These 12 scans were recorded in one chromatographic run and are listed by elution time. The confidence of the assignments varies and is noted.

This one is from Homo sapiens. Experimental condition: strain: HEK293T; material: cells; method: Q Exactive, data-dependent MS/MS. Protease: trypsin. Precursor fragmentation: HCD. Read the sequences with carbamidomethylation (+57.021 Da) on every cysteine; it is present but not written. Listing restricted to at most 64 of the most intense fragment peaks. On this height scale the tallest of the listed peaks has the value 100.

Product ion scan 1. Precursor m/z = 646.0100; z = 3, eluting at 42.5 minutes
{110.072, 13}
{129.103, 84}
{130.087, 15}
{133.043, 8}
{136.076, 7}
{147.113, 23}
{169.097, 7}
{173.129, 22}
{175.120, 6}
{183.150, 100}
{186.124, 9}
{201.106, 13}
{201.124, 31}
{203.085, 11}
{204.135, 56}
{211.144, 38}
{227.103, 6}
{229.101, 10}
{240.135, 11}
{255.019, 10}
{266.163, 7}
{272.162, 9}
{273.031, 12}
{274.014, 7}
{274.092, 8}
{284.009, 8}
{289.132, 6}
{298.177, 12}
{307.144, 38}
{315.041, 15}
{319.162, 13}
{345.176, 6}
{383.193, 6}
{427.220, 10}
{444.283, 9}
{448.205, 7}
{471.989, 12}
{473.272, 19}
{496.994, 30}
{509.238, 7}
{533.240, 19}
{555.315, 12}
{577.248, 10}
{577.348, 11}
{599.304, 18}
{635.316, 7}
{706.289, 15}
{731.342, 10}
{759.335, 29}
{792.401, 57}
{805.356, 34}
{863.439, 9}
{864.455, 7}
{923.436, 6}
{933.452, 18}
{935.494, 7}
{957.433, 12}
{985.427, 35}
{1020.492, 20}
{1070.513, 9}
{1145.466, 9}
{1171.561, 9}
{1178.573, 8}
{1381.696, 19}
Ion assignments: {"110.07": "Imm-H", "129.10": "y1-H2O", "130.09": "y1-NH3", "147.11": "y1", "183.15": "a2", "186.12": "y2-H2O", "204.14": "y2", "211.14": "b2", "298.18": "b3", "319.16": "y3", "345.18": "int SEK", "427.22": "b4", "448.21": "y4", "555.32": "b5", "577.25": "y5", "577.35": "int PITHK", "706.29": "y6", "805.36": "y7", "863.44": "y15++", "933.45": "y8", "1070.51": "y9", "1171.56": "y10", "1381.70": "y12"}
Likeliest peptide: PLSEKPITHKVEEEDGK (0.99)
Precursor mass error: +6.8 ppm
Explained intensity: 48%
Source protein: Solute carrier family 12 member 2 (SLC12A2, P55011)
Location: 967-983
Organism: Homo sapiens
Measured neutral mass: 1935.008 Da

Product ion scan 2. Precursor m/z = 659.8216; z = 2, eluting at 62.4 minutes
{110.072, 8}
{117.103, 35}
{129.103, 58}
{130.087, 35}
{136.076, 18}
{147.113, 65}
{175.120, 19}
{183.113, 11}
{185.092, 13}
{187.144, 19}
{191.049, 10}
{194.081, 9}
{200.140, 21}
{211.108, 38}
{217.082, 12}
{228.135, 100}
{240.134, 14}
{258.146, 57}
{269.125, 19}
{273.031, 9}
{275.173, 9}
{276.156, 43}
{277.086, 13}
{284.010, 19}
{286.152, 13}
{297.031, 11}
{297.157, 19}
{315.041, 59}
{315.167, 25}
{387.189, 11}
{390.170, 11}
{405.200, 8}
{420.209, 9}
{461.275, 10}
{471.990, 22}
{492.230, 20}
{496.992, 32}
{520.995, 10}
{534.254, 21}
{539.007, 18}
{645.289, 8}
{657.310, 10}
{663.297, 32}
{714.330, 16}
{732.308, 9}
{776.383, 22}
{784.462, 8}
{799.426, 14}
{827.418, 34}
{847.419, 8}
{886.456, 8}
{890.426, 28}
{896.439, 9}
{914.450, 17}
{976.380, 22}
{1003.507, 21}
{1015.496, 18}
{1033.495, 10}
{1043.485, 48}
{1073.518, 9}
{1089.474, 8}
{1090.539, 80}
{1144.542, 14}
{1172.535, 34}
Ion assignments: {"129.10": "y1-H2O", "130.09": "y1-NH3", "147.11": "y1", "200.14": "a2", "211.11": "b2-NH3", "217.08": "int SE", "228.14": "b2", "258.15": "y2-H2O", "276.16": "y2", "297.16": "b3-H2O", "315.17": "b3", "420.21": "y4", "534.25": "y5", "645.29": "y6-H2O", "663.30": "y6", "776.38": "y7", "890.43": "y8", "1003.51": "y9", "1073.52": "y10-NH3", "1090.54": "y10"}
Likeliest peptide: VQSLNIENGSEK picked at isotope +1 (0.90)
Explained intensity: 49%
Source protein: Thyroid receptor-interacting protein 11 (TRIP11, Q15643)
Location: 999-1010
Organism: Homo sapiens
Measured neutral mass: 1317.629 Da (M+1 peak)
Probably mixed in: ERWANGLSEEK, charge 2, m/z 659.82; its peaks: b2 286.15, y3 405.20, y4 492.23, b5 657.31, b6 714.33, b7 827.42, y8 847.42, b8 914.45, y9 1033.50, b10 1172.54

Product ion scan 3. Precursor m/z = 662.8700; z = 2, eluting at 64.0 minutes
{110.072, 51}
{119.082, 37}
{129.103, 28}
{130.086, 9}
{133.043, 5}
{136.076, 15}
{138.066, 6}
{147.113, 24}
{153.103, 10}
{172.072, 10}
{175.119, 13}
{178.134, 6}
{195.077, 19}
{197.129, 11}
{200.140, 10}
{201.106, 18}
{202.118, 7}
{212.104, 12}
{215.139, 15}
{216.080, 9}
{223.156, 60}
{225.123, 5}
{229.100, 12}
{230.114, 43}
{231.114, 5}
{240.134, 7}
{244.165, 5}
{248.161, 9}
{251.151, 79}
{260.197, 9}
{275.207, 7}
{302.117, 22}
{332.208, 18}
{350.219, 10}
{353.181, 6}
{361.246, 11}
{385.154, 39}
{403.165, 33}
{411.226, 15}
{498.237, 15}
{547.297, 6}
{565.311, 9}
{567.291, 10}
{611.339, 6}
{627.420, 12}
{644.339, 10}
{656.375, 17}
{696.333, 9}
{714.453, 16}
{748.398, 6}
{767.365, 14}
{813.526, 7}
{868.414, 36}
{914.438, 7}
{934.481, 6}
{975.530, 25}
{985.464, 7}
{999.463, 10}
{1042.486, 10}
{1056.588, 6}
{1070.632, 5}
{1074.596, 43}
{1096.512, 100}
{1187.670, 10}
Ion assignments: {"110.07": "Imm-H", "129.10": "y1-H2O", "130.09": "y1-NH3", "136.08": "Imm-Y", "147.11": "y1", "223.16": "a2", "248.16": "y2", "251.15": "b2", "332.21": "b3-H2O", "350.22": "b3", "411.23": "y3", "611.34": "y5", "748.40": "y6", "975.53": "y9", "1056.59": "y10-H2O", "1074.60": "y10", "1187.67": "y11"}
Likeliest peptide: HLVGGLHTVYTK (0.90)
Precursor mass error: -3.4 ppm
Explained intensity: 37%
Measured neutral mass: 1323.725 Da

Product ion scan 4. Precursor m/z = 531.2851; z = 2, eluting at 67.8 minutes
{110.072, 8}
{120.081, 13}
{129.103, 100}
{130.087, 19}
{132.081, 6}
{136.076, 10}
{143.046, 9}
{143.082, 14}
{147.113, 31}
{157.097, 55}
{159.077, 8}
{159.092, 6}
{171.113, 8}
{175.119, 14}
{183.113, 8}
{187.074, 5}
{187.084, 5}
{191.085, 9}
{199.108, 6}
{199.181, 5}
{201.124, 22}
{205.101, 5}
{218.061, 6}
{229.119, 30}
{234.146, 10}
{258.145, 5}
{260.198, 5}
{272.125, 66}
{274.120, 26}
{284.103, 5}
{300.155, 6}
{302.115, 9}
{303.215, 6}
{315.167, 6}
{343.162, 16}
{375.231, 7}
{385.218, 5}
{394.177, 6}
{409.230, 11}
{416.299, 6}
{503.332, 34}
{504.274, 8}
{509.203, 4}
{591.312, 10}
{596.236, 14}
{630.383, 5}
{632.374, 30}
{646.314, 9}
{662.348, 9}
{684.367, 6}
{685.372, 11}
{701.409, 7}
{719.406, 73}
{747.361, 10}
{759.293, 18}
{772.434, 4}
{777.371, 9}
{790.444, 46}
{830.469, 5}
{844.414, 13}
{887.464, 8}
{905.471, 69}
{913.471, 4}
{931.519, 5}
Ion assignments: {"129.10": "a1", "130.09": "y1-NH3", "147.11": "y1", "157.10": "b1", "159.08": "int AS", "183.11": "int SL-H2O", "187.07": "int DA", "201.12": "int SL", "272.13": "b2", "303.22": "y2", "315.17": "a3", "343.16": "b3", "416.30": "y3", "503.33": "y4", "632.37": "y5", "719.41": "y6", "772.43": "y7-H2O", "790.44": "y7", "887.46": "y8-H2O", "905.47": "y8"}
Likeliest peptide: (+43.01)-LDASESLRK (0.99)
Precursor mass error: +4.1 ppm
Explained intensity: 61%
Source protein: Clathrin heavy chain 1 (CLTC, Q00610)
Location: 1613-1621
Organism: Homo sapiens
Measured neutral mass: 1060.556 Da

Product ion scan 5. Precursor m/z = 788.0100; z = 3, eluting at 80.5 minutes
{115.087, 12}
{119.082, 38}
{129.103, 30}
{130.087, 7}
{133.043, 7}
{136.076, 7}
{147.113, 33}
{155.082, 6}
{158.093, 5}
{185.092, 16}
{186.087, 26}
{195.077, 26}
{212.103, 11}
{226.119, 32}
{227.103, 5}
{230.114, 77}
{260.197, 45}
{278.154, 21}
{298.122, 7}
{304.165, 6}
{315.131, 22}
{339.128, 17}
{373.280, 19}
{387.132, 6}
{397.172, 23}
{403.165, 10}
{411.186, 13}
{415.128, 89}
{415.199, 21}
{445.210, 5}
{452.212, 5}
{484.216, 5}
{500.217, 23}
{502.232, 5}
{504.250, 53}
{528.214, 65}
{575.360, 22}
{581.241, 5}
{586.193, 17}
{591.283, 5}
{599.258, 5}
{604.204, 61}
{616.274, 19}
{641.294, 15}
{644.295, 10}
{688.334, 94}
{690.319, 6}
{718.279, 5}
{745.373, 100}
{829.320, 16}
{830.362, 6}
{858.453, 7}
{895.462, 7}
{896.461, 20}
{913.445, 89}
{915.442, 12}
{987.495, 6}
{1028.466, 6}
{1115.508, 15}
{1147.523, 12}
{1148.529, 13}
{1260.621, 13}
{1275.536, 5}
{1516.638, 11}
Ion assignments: {"129.10": "y1-H2O", "130.09": "y1-NH3", "133.04": "Imm-C(cam)", "147.11": "y1", "212.10": "b2-H2O", "230.11": "b2", "278.15": "y2", "397.17": "b4-NH3", "411.19": "int PSPE", "415.20": "int PSMV", "502.23": "int PSMVS", "504.25": "y4", "528.21": "b5-NH3", "591.28": "y5", "604.20": "int PGSCSD", "616.27": "int PSMVSN", "688.33": "y6", "913.45": "y8", "1028.47": "y9", "1115.51": "y10", "1275.54": "y11", "1516.64": "y14"}
Likeliest peptide: TQPSMVSNPGSCSDPQPSPEMK picked at isotope +1 (0.80); else TQPSMVSN(+0.98)PGSCSDPQPSPEMK (0.05)
Source protein: E3 ubiquitin-protein ligase makorin-2 (MKRN2, Q9H000)
Location: 122-143
Organism: Homo sapiens
Measured neutral mass: 2361.008 Da (M+1 peak)

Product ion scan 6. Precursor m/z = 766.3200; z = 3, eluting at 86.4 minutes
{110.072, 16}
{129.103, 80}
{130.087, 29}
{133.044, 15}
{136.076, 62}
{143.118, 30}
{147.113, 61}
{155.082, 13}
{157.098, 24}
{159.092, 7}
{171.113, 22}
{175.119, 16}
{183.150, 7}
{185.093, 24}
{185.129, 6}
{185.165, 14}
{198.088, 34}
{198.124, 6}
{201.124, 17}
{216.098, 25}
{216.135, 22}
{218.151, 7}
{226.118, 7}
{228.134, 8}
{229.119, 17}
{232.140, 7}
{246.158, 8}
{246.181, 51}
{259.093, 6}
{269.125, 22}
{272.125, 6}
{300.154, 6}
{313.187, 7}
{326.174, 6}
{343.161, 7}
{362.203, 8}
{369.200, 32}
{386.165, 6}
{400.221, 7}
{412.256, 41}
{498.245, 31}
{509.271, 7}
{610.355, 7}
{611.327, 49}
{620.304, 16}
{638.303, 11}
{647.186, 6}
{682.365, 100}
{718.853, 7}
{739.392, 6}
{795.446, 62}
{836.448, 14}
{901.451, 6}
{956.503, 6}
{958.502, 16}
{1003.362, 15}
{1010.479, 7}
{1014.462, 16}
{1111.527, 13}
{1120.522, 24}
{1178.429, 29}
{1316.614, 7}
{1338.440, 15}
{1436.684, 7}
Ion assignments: {"110.07": "Imm-H", "133.04": "Imm-C(cam)", "136.08": "Imm-Y", "175.12": "y1", "201.12": "a2", "229.12": "b2", "232.14": "y2", "369.20": "y3", "386.17": "b6-H2O++", "498.25": "y4", "611.33": "y5", "682.37": "y6", "795.45": "y7", "958.50": "y8", "1178.43": "b9", "1338.44": "b10"}
Likeliest peptide: VEERDCCNDCYLALEHGR picked at isotope +1 (0.50); else VEERDCCN(+0.98)DCYLALEHGR (0.35)
Source protein: Mediator of RNA polymerase II transcription subunit 13 (MED13, Q9UHV7)
Location: 1223-1240
Organism: Homo sapiens
Measured neutral mass: 2295.938 Da (M+1 peak)

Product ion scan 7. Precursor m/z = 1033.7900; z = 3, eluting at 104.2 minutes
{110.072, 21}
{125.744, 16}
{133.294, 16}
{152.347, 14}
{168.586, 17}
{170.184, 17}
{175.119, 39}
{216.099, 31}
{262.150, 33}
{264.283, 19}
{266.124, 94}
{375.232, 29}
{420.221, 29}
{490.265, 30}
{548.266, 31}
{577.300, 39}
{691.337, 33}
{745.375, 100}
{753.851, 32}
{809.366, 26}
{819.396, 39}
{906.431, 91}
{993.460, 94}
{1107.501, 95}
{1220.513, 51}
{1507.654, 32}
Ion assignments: {"110.07": "Imm-H", "175.12": "y1", "216.10": "int SQ", "262.15": "y2", "266.12": "b2", "375.23": "y3", "490.27": "y4", "548.27": "b5", "577.30": "y5", "691.34": "y6", "753.85": "y14++", "819.40": "y7", "906.43": "y8", "993.46": "y9", "1107.50": "y10", "1220.51": "b12"}
Likeliest peptide: HQPGQAGGGWDELDSGPSSQNSSQNSDLSR picked at isotope +1 (0.90)
Explained intensity: 73%
Source protein: AP-4 complex accessory subunit Tepsin (TEPSIN, Q96N21)
Location: 179-208
Organism: Homo sapiens
Measured neutral mass: 3098.348 Da (M+1 peak)

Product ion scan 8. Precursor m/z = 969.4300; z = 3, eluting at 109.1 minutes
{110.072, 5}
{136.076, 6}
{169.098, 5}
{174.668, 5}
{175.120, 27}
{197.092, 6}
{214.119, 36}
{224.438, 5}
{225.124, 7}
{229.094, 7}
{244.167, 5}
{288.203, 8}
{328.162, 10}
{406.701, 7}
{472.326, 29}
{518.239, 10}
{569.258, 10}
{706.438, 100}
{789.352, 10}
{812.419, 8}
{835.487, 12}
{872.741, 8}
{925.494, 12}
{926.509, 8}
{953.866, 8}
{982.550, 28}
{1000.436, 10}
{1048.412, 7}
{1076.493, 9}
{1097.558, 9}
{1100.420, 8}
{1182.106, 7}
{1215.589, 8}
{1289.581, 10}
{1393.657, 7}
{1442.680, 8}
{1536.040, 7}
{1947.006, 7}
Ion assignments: {"110.07": "Imm-H", "136.08": "Imm-Y", "175.12": "y1", "197.09": "b2-NH3", "214.12": "b2", "229.09": "int NN", "288.20": "y2", "328.16": "b3", "472.33": "y4", "706.44": "y6", "835.49": "y7", "953.87": "b17-NH3++", "982.55": "y8", "1100.42": "b19++", "1289.58": "y22++"}
Likeliest peptide: VNNPDNHAHYTEADDDDFEPHAIIR picked at isotope +1 (0.40); else VNNPDN(+0.98)HAHYTEADDDDFEPHAIIR (0.40); else VNN(+0.98)PDNHAHYTEADDDDFEPHAIIR (0.05)
Source protein: Mitogen-activated protein kinase kinase kinase kinase 5 (MAP4K5, Q9Y4K4)
Location: 294-318
Organism: Homo sapiens
Measured neutral mass: 2905.268 Da (M+1 peak)

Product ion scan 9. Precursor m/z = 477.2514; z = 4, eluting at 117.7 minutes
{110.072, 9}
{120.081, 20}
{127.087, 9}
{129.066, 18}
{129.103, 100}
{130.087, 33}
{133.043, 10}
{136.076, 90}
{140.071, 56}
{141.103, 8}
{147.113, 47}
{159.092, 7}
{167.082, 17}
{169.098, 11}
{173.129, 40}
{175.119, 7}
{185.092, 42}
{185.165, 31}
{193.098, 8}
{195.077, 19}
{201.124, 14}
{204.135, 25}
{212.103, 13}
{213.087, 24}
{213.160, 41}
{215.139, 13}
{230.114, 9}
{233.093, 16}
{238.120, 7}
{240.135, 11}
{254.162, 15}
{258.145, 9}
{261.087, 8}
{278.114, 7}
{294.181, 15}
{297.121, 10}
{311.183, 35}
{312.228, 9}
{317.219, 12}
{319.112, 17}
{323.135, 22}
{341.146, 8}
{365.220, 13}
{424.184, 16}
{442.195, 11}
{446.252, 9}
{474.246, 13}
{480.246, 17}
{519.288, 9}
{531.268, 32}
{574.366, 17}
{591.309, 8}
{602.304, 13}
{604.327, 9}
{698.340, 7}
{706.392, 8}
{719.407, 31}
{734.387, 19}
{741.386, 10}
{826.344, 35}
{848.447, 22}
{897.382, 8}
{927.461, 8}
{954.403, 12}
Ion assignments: {"129.10": "y1-H2O", "130.09": "y1-NH3", "147.11": "y1", "213.09": "b2-H2O", "258.15": "y2-H2O", "341.15": "b3-H2O", "442.20": "b4-H2O", "519.29": "y4", "719.41": "y6", "848.45": "y7"}
Likeliest peptide: ETQTVKEELESLRSEK (0.90)
Precursor mass error: +3.9 ppm
Explained intensity: 24%
Source protein: GRIP and coiled-coil domain-containing protein 2 (GCC2, Q8IWJ2)
Location: 987-1002
Organism: Homo sapiens
Measured neutral mass: 1904.976 Da

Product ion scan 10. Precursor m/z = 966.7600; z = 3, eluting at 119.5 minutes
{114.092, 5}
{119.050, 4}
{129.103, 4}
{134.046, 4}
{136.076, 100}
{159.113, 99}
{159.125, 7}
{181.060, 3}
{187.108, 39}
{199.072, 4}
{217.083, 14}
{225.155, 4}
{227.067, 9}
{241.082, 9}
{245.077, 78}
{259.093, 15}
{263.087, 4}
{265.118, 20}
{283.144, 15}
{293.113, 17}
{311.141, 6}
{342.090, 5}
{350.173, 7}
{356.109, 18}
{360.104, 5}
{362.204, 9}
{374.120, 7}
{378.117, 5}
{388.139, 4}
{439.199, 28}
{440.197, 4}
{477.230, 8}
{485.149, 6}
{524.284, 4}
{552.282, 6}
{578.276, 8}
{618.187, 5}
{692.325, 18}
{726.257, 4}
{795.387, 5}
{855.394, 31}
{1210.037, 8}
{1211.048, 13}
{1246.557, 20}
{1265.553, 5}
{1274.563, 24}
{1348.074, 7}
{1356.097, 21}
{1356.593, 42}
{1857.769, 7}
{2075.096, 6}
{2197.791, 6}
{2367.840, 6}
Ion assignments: {"129.10": "y1-H2O", "136.08": "Imm-Y", "159.11": "a2", "187.11": "b2", "199.07": "int TD-H2O", "217.08": "int TD", "227.07": "int ED-H2O", "245.08": "int ED", "265.12": "int YE-CO", "293.11": "int YE", "350.17": "b3", "360.10": "int EDD", "362.20": "y3", "477.23": "y4", "578.28": "y5", "692.33": "y6", "855.39": "y7", "1210.04": "y21++", "1246.56": "y10", "1265.55": "y22-H2O++", "1274.56": "y22++", "1356.10": "y23++", "1356.59": "y23++ isotope"}
Likeliest peptide: SVYEDDDNEATGNKIDYIYNTDQSK picked at isotope +1 (0.90)
Explained intensity: 73%
Source protein: Adhesion G protein-coupled receptor L3 (ADGRL3, Q9HAR2)
Location: 325-349
Organism: Homo sapiens
Measured neutral mass: 2897.258 Da (M+1 peak)

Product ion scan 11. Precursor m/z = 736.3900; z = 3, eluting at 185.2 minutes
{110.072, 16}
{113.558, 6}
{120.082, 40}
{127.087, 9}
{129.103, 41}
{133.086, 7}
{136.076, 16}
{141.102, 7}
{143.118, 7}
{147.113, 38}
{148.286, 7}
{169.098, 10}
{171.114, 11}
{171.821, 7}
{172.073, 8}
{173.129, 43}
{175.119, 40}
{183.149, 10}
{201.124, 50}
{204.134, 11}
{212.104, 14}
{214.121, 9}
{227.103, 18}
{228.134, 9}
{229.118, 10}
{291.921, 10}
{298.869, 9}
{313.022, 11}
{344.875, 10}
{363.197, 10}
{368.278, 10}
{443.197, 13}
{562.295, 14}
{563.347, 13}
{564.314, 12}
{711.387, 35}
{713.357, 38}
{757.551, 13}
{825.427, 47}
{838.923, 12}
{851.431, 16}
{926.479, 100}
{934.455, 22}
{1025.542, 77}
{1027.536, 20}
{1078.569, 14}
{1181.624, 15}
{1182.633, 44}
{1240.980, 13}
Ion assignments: {"120.08": "Imm-F", "173.13": "int VT-CO", "175.12": "y1", "201.12": "int VT", "564.31": "y4", "711.39": "y5", "825.43": "y6", "926.48": "y7", "1025.54": "y8", "1181.62": "y10", "1182.63": "b11"}
Likeliest peptide: (+43.01)-VDRTPKGTQGVVTNFEIFR (0.90)
Precursor mass error: -0.6 ppm
Explained intensity: 49%
Source protein: Eukaryotic translation initiation factor 3 subunit B (EIF3B, P55884)
Location: 530-548
Organism: Homo sapiens
Measured neutral mass: 2206.148 Da

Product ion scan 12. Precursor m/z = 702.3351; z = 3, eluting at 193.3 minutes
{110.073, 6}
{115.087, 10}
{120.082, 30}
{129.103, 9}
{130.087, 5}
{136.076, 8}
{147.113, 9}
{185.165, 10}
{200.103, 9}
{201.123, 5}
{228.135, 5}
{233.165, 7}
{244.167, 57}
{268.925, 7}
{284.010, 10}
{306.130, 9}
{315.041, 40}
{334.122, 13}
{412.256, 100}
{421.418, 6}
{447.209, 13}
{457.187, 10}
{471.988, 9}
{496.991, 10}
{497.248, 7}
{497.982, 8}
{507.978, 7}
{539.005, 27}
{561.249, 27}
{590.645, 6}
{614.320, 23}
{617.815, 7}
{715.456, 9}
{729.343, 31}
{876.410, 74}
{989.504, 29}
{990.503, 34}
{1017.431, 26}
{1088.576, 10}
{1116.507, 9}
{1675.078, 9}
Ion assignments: {"120.08": "Imm-F", "129.10": "y1-H2O", "130.09": "y1-NH3", "147.11": "y1", "200.10": "int AQ", "228.14": "int IN", "244.17": "y2", "306.13": "a2", "334.12": "b2", "412.26": "y4", "447.21": "b3", "457.19": "int PCAQ", "561.25": "b4", "614.32": "y6", "729.34": "y7", "876.41": "y8", "989.50": "y9", "990.50": "y9 isotope", "1017.43": "b8", "1088.58": "y10", "1116.51": "b9"}
Likeliest peptide: M(+15.99)WINPCAQVIFDSDPAPK (0.99)
Precursor mass error: +3.6 ppm
Explained intensity: 72%
Source protein: RNA polymerase II-associated factor 1 homolog (PAF1, Q8N7H5)
Location: 213-230
Organism: Homo sapiens
Measured neutral mass: 2103.983 Da